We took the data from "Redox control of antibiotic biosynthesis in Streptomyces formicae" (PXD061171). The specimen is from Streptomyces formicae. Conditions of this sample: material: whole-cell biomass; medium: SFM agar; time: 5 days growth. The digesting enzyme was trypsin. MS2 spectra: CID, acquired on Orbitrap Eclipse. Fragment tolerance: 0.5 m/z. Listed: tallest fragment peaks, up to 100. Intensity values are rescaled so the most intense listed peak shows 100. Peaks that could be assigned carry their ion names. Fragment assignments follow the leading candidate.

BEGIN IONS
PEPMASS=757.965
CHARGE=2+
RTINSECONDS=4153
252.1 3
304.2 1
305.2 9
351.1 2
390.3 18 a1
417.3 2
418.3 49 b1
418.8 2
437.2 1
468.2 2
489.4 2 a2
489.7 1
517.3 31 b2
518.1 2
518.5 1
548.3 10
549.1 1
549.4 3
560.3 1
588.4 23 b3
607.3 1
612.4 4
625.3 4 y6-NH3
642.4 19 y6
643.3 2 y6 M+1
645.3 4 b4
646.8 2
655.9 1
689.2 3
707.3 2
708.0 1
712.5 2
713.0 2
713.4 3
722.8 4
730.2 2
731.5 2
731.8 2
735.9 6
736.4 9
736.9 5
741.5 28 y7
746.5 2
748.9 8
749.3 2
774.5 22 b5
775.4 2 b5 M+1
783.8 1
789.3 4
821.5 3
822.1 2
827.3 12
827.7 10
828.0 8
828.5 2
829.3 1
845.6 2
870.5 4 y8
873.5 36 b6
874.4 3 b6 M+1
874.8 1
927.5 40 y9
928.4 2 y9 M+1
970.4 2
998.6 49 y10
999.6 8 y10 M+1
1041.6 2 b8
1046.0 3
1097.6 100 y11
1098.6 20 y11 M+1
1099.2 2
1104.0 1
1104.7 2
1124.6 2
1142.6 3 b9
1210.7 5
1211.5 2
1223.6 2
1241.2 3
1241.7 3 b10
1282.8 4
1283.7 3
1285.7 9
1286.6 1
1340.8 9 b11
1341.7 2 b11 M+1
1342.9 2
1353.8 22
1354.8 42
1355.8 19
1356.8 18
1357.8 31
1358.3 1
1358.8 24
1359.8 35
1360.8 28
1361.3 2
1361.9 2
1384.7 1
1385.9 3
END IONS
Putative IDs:
- (tmtpro)-IVAGEVPATVVR (prob. 0.99)
Formula: C62[13C]7H120N16[15N]2O19
Monoisotopic mass: 1513.9153 Da
Bond coverage: 10 of 11
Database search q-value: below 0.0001
Order taken from the database: P7-A8